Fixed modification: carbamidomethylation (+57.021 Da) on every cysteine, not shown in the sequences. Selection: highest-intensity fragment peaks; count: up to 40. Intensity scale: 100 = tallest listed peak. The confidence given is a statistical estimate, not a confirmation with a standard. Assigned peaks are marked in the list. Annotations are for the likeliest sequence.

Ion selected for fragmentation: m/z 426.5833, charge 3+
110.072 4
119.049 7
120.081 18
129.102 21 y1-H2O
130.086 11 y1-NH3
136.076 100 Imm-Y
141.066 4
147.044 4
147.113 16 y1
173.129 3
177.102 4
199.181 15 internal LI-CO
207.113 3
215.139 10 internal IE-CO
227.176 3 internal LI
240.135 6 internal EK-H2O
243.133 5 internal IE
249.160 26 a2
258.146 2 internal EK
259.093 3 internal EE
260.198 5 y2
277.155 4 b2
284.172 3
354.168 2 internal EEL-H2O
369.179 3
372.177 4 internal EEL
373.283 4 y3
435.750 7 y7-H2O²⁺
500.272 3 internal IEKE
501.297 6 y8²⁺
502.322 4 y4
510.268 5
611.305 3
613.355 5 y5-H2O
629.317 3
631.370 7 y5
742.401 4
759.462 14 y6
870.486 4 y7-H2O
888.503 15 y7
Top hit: YLIEKEELLK
Assignment confidence: very strong, 99%
Modifications: none; Chemical formula: C60H100N12O18; Calculated mass: 1276.7279 Da; Precursor error: +0.2 ppm; Bond coverage: 8 of 9; Observed mass: 1276.728 Da

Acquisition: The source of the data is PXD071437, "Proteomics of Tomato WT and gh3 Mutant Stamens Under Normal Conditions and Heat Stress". The sample derives from Solanum lycopersicum. Proteomes of tomato Micro-Tom wild type and gh3 mutant stamens are compared. Stamens from 10 mm buds were sampled under normal conditions and after 5 days of heat stress. The design tests genotype and heat effects. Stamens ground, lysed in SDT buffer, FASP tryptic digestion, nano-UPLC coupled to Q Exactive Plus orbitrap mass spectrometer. Sample conditions: strain: Micro-Tom; material: stamens from 10 mm floral buds. Proteolysis: trypsin.